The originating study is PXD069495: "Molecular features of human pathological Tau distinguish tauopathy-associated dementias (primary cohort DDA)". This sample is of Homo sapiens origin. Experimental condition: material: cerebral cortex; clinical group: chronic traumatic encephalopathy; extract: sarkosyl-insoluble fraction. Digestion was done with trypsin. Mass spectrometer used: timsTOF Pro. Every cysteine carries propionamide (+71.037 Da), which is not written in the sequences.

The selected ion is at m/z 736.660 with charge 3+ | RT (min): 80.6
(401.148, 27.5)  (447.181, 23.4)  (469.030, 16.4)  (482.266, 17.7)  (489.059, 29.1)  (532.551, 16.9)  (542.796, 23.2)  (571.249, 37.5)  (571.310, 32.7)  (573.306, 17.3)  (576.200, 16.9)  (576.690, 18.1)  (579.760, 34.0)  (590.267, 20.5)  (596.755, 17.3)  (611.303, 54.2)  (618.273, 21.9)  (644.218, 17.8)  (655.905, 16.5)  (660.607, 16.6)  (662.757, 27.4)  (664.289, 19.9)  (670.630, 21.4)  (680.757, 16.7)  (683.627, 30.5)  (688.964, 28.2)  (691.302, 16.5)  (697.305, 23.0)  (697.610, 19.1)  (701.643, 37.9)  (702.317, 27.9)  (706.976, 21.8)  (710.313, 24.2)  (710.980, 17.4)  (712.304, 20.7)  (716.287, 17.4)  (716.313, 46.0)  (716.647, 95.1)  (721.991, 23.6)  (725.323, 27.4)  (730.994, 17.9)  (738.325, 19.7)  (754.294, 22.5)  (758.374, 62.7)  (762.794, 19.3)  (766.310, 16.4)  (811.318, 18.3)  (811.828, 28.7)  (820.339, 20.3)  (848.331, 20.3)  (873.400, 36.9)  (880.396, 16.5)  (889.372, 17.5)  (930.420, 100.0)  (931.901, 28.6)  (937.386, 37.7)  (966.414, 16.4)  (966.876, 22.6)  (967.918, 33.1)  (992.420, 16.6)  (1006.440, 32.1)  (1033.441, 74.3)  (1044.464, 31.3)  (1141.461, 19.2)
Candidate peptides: {"VTEQLIEAINNGDFEAYTK with an iron(III) ion in place of three protons (+52.911 Da) (unlocalised)": "90%"}
Protein: Calcium/calmodulin-dependent protein kinase type II subunit delta (CAMK2D, Q13557); Residues: 353-371; Organism: Homo sapiens
Explained peaks: y4+ = 482.266, y5+ = 611.303, y6+ = 758.374, y7+ = 873.400, y8+ = 930.420, y9+ = 1044.464, y10++ = 579.760, y13++ = 762.794, b5+ = 571.310, b8+ = 937.386, y10-NH3++ = 571.249, b7-H2O+ = 848.331, b9-NH3+ = 1033.441